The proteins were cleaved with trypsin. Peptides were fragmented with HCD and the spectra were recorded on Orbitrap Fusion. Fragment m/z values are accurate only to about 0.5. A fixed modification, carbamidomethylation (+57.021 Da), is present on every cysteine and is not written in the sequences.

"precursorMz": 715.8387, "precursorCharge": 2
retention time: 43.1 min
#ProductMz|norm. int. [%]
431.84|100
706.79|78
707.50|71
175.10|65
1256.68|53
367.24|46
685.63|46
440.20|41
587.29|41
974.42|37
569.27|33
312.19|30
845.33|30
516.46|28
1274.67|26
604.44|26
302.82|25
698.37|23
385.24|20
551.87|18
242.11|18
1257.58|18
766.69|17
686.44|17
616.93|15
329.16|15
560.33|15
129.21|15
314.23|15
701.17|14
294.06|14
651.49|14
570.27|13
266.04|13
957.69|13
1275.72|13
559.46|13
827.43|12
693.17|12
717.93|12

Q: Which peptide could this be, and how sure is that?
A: (-17.03)-QSLQEEEAMARR (very high)

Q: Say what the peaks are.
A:
  431.84 y7^2+
  706.79 p-H2O^2+
  175.10 y1
  1256.68 b11
  367.24 y6^2+
  440.20 b4
  569.27 b5
  312.19 b3
  604.44 y5
  698.37 b6
  385.24 y3-NH3
  1257.58 b11 13C
  616.93 y10^2+
  560.33 y9^2+
  314.23 y2-NH3
  651.49 y11-H2O^2+
  570.27 b5 13C
  827.43 b7

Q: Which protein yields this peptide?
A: Uncharacterized protein (TK0001_3013, A0A2N9AQH5), residues 134 to 145 (shared; other genes: 1).

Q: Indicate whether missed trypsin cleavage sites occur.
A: It contains 1, located after R11.

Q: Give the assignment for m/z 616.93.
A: The peak at m/z 616.93 is y10^2+: the last 10 residues (LQEEEAMARR), charge 2+.